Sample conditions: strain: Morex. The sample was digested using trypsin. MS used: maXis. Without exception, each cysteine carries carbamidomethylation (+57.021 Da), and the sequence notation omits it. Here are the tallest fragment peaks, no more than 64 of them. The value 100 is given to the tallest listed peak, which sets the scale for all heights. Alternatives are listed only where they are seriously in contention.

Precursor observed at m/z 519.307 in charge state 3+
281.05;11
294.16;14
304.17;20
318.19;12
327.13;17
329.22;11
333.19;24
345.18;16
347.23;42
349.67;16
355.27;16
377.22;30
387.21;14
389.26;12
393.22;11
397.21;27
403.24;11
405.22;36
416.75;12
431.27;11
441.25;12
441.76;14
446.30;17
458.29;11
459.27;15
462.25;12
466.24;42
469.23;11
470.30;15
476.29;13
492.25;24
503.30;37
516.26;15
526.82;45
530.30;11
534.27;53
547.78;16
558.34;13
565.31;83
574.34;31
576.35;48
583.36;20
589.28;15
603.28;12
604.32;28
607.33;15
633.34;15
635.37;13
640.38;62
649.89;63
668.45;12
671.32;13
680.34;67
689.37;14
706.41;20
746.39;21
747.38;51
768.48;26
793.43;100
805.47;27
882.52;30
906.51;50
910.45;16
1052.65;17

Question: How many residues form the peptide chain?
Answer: Residue count: 15.

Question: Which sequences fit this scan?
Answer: SGLFVGINKGHVVTK
Probability correct: 0.99

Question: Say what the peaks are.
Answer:
- int GHV, 294.16
- int FVG, 304.17
- int GLF, 318.19
- y3-H2O, 329.22
- y3, 347.23
- a4, 377.22
- b4, 405.22
- y8^2, 441.76
- y4, 446.30
- y10^2, 526.82
- y11^2, 576.35
- y5, 583.36
- y6, 640.38
- y12^2, 649.89
- y7, 768.48
- y8, 882.52
Likely co-fragmented peptide: KLIDVGFSR [z=2] - b3 355.27, y4 466.24, b4 470.30, y5 565.31, y6 680.34, y7 793.43, y8 906.51